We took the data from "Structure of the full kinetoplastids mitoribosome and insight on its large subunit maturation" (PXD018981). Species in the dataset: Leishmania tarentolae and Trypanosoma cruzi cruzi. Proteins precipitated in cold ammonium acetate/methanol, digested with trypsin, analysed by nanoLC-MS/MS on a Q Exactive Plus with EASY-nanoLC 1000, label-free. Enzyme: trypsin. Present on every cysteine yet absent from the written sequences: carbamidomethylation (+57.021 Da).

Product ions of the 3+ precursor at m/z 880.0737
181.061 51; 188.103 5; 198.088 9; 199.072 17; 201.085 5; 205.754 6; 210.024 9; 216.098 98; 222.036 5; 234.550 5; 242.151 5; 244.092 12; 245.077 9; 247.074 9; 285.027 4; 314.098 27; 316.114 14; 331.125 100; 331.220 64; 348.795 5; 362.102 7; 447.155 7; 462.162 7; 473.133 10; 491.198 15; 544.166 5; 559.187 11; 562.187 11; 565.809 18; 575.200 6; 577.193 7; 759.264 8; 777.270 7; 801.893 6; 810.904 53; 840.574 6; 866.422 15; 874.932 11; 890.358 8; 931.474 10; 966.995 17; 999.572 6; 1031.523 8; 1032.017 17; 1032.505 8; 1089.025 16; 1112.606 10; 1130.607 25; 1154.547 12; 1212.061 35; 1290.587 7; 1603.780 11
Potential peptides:
#1 SQDMDEALQPFMDMPQSLKDRR (very high)
PTMs: none
Molecular formula: C109H176N32O38S3
Calculated monoisotopic mass: 2637.1985 Da
Mass error: +0.3 ppm
Cleavages seen: 11 of 21
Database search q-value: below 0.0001
From protein: Chromosome passenger complex (CPC) protein INCENP N terminal (LtaPh_3539500, A0A640KUY9)
Organism: Leishmania tarentolae
Peak annotations: [(188.10, "a2"), (198.09, "b2-18"), (199.07, "b2-17"), (201.09, "int EA"), (216.10, "b2"), (242.15, "int LQ"), (244.09, "int QD"), (245.08, "int DE"), (247.07, "int DM"), (314.10, "b3-17"), (316.11, "int DEA"), (331.13, "b3"), (331.22, "y2"), (362.10, "int DMD"), (447.16, "int MDEA"), (462.16, "b4"), (491.20, "int PFMD"), (559.19, "b5-18"), (565.81, "y9^2+"), (577.19, "b5"), (759.26, "b7-18"), (777.27, "b7"), (801.89, "y13-18^2+"), (810.90, "y13^2+"), (866.42, "y14-17^2+"), (874.93, "y14^2+"), (890.36, "b8"), (931.47, "y15^2+"), (967.00, "y16^2+"), (999.57, "y8"), (1031.52, "y17^2+"), (1032.02, "y17^2+ iso1"), (1089.03, "y18^2+"), (1112.61, "y9-18"), (1130.61, "y9"), (1154.55, "y19^2+"), (1212.06, "y20^2+"), (1603.78, "y13-17")]